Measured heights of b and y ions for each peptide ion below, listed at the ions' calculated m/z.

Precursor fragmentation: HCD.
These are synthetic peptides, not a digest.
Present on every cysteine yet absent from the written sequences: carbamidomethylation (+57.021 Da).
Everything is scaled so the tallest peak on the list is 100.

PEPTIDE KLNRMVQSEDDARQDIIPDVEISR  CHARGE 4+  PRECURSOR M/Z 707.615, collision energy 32
175.119,20% y_1+
242.186,3% b_2+
248.151,1% b_6+++
262.151,5% y_2+
322.189,2% b_5++
371.723,6% b_6++
375.235,12% y_3+
408.217,60% y_7++
435.753,7% b_7++
464.759,3% y_8++
479.269,2% b_8++
504.278,18% y_4+
512.330,1% b_4+
515.260,2% b_13+++
543.790,4% b_9++
596.288,71% b_15+++
601.303,3% b_10++
603.346,44% y_5+
633.983,11% b_16+++
658.817,10% b_11++
671.678,3% b_17+++
694.335,2% b_12++
718.373,28% y_6+
742.439,4% b_6+
756.412,33% y_13++
772.386,3% b_13++
813.926,7% y_14++
815.426,100% y_7+
836.415,3% b_14++
862.757,12% y_22+++
871.439,9% y_15++
893.929,60% b_15++
900.452,23% y_23+++
928.510,5% y_8+
935.961,4% y_16++
950.471,41% b_16++
979.477,11% y_17++
1007.013,19% b_17++
1041.594,4% y_9+
1043.506,3% y_18++
1113.053,4% b_19++
1316.626,4% b_11+

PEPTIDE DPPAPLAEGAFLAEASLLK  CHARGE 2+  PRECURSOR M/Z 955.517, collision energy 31
147.113,13% y_1+
213.087,75% b_2+
260.197,16% y_2+
310.140,44% b_3+
373.281,6% y_3+
381.177,100% b_4+
460.313,11% y_4+
478.230,8% b_5+
531.350,15% y_5+
591.314,13% b_6+
660.393,9% y_6+
662.351,16% b_7+
731.430,19% y_7+
765.432,89% y_15++
791.393,13% b_8+
800.951,8% y_16++
844.514,14% y_8+
849.477,48% y_17++
991.582,17% y_9+
1062.619,10% y_10+
1066.520,6% b_11+
1119.641,37% y_11+
1179.604,6% b_12+
1248.683,32% y_12+
1250.642,10% b_13+
1319.721,32% y_13+
1432.805,8% y_14+
1529.857,78% y_15+
1600.895,5% y_16+
1697.947,5% y_17+

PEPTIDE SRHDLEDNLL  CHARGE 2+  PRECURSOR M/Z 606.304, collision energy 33
132.102,7% y_1+
244.140,8% b_2+
245.186,10% y_2+
305.159,12% b_5++
359.229,1% y_3+
369.680,27% b_6++
381.199,7% b_3+
427.194,81% b_7++
484.215,100% b_8++
496.226,41% b_4+
540.757,19% b_9++
609.310,23% b_5+
738.353,19% b_6+
853.380,47% b_7+
967.423,81% b_8+
1080.507,6% b_9+

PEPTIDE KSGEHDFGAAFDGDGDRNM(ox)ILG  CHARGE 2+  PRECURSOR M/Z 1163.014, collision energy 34
402.198,19% b_4+
539.257,65% b_5+
654.284,100% b_6+
719.387,16% y_6+
746.310,8% b_15++
801.353,41% b_7+
836.375,8% y_16++
858.374,17% b_8+
881.874,7% b_17++
891.435,39% y_8+
929.411,34% b_9+
938.896,8% b_18++
962.418,15% y_18++
1000.448,41% b_10+
1012.414,8% b_19++
1063.484,40% y_10+
1068.956,8% b_20++
1098.966,12% y_21++
1125.498,12% b_21++
1147.517,12% b_11+
1178.511,8% y_11+
1262.544,34% b_12+
1325.579,8% y_12+
1434.592,12% b_14+

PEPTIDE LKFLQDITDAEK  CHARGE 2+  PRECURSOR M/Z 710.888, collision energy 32
147.113,19% y_1+
242.186,58% b_2+
276.155,11% y_2+
347.193,26% y_3+
373.216,1% b_6++
389.255,48% b_3+
429.758,1% b_7++
460.222,1% y_8++
462.219,17% y_4+
480.282,1% b_8++
502.339,9% b_4+
516.764,1% y_9++
537.795,1% b_9++
563.267,34% y_5+
590.298,2% y_10++
630.397,5% b_5+
637.835,1% b_11++
654.346,42% y_11++
676.351,25% y_6+
745.424,6% b_6+
791.378,39% y_7+
858.508,4% b_7+
919.437,40% y_8+
959.556,1% b_8+
1032.521,52% y_9+
1074.583,6% b_9+
1145.620,4% b_10+
1179.589,100% y_10+
1274.663,3% b_11+
1307.684,2% y_11+